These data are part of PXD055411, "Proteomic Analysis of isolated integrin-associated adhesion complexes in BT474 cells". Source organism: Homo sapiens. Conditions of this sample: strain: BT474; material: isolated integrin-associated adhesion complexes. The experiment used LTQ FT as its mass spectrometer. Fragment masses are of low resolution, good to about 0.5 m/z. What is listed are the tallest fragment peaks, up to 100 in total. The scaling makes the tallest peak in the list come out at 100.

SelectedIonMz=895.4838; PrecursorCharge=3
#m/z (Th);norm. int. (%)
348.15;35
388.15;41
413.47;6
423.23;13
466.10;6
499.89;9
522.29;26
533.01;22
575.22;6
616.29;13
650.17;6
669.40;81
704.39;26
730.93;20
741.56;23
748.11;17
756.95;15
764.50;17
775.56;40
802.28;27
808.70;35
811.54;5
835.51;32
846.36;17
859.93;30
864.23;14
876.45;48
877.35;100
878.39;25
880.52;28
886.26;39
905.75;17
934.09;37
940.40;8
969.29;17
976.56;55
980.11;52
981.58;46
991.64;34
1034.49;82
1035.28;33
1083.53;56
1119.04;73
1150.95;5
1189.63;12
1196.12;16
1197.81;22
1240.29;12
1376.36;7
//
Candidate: no reliable match
Observed mass: 2683.430 Da